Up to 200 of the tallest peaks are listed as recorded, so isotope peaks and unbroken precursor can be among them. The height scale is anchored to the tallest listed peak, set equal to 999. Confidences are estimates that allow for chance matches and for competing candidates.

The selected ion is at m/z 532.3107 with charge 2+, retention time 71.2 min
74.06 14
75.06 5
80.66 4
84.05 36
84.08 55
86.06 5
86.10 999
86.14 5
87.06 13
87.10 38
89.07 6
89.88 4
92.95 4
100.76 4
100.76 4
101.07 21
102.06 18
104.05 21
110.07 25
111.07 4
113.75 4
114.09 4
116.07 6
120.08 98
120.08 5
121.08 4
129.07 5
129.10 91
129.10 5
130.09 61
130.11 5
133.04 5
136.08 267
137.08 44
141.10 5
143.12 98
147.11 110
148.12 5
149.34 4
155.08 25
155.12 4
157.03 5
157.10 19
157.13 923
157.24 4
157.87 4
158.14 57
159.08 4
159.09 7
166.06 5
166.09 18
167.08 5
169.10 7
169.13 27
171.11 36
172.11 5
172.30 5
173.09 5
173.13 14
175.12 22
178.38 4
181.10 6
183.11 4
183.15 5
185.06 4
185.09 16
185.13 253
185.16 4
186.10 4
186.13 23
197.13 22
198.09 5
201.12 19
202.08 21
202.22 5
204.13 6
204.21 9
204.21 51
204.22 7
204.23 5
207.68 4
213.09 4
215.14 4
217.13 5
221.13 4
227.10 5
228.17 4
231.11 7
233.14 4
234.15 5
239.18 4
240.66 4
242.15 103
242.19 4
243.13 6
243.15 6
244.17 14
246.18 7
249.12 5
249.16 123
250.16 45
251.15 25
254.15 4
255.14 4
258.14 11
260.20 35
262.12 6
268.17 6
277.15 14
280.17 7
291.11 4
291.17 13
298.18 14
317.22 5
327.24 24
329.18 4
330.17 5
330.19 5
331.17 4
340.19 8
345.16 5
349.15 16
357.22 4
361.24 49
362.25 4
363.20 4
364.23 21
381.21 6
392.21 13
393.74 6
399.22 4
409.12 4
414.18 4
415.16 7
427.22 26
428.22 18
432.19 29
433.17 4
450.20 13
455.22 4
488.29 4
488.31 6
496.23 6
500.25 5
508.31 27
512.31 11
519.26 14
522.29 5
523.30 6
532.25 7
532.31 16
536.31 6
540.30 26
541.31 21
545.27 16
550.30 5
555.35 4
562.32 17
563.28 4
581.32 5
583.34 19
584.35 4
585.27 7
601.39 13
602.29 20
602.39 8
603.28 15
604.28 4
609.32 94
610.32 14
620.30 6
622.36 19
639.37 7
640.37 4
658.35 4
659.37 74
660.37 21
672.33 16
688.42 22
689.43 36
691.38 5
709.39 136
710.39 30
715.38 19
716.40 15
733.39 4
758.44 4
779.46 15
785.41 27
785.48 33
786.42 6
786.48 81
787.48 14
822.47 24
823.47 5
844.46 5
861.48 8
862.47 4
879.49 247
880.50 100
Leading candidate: AIGISNFTIK
Confidence in the match: 99%
Modified residues: none
Calculated mass: 1062.6073 Da
Backbone bonds with an ion: 8 of 9
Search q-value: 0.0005
Peaks accounted for:
mz,ion
147.11,y1
260.20,y2
361.24,y3
508.31,y4
622.36,y5
709.39,y6
822.47,y7
879.49,y8
185.13,b2
242.15,b3
129.10,y1-H2O
130.09,y1-NH3
242.19,y2-H2O
691.38,y6-H2O
861.48,y8-H2O
157.13,a2
532.31,prec(2+)
143.12,int. IG-CO
171.11,int. IG
173.13,int. IS-CO
183.11,int. IS-H2O
197.13,int. TI-H2O
201.12,int. IS
202.08,int. SN
215.14,int. TI
221.13,int. FT-CO
231.11,int. FT-H2O
249.12,int. FT
258.14,int. GIS
262.12,int. NF
349.15,int. SNF
450.20,int. SNFT
74.06,imm. T
84.08,imm. K-NH3
86.10,imm. L/I
87.06,imm. N
120.08,imm. F
87.10,imm. L/I M+1
121.08,imm. F M+1
130.11,y1-H2O M+1
148.12,y1 M+1
158.14,a2 M+1
186.13,b2 M+1
243.15,b3 M+1
362.25,y3 M+1
710.39,y6 M+1
823.47,y7 M+1
880.50,y8 M+1

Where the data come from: Protease used: trypsin. Instrument: Q Exactive.